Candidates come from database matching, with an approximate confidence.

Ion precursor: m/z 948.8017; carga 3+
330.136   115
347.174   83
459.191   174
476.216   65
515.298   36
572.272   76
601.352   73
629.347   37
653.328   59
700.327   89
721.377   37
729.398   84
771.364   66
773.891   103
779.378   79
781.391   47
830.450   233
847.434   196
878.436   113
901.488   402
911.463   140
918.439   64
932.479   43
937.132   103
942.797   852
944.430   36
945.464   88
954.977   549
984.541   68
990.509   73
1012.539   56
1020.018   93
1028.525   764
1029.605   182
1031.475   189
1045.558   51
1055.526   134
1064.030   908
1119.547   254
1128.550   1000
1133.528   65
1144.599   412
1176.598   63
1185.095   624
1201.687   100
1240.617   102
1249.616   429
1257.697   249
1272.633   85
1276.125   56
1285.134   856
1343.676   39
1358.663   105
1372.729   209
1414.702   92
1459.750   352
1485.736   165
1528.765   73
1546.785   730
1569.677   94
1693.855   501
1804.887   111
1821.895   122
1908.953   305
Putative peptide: QFAELEAFSQFSSDLDKATQNQLAR (prob. 0.99)
Chemical formula: C124H190N34O43
Calculated monoisotopic mass: 2843.3726 Da
Share of listed intensity explained: 87%
Organism: Arabidopsis thaliana
Peptide ends: one end was not made by the enzyme
Peak assignments:
601.352 y5
729.398 y6
830.450 y7
901.488 y8
515.298 y9^2+
1144.599 y10
1257.697 y11
629.347 y11^2+
1372.729 y12
1459.750 y13
1546.785 y14
773.891 y14^2+
1693.855 y15
847.434 y15^2+
1821.895 y16
911.463 y16^2+
1908.953 y17
954.977 y17^2+
1028.525 y18^2+
1064.030 y19^2+
1128.550 y20^2+
1185.095 y21^2+
1249.616 y22^2+
1285.134 y23^2+
1358.663 y24^2+
347.174 b3
476.216 b4
1012.539 y9-NH3
721.377 y13-H2O^2+
1528.765 y14-H2O
1804.887 y16-NH3
1055.526 y19-NH3^2+
1119.547 y20-H2O^2+
1176.598 y21-NH3^2+
1240.617 y22-H2O^2+
1276.125 y23-H2O^2+
459.191 b4-NH3
572.272 b5-NH3
700.327 b6-H2O
771.364 b7-H2O
918.439 b8-H2O
1133.528 b10-H2O
1569.677 b14-H2O
942.797 prec-H2O^3+

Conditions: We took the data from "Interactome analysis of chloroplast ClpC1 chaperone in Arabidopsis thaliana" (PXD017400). Source species: Arabidopsis thaliana. Conditions of this sample: material: rosette leaf, StrepTactin affinity eluate. The digesting enzyme was trypsin. Analysis was carried out on Q Exactive.